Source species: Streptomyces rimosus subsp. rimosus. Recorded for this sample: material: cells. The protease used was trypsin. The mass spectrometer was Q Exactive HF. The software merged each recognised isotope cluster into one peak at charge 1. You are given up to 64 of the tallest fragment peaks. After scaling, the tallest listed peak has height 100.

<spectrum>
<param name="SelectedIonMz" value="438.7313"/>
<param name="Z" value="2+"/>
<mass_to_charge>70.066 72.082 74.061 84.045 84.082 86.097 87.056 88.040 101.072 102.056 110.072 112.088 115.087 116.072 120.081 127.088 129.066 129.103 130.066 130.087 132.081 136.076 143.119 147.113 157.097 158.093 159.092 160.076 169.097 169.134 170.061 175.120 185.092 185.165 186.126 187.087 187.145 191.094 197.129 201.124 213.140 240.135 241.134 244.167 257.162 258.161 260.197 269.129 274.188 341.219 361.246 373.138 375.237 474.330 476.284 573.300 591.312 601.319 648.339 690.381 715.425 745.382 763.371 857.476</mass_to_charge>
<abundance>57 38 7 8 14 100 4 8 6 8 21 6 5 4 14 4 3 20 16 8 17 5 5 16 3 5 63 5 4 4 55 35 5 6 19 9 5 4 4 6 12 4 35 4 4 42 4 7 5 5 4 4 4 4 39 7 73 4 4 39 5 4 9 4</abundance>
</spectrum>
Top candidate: WVDTTVR
Confidence: firm, 99%
Mods: none
Elemental formula: C39H61N11O12
Bond coverage: 6 of 6
Order not shown by the fragments: none
Labelled peaks: 175.120 = y1, 274.188 = y2, 375.237 = y3, 476.284 = y4, 591.312 = y5, 690.381 = y6, 158.093 = y1-NH3, 257.162 = y2-NH3, 573.300 = y5-H2O, 258.161 = a2, 72.082 = immonium V, 74.061 = immonium T, 88.040 = immonium D, 112.088 = immonium R-NH3, 159.092 = immonium W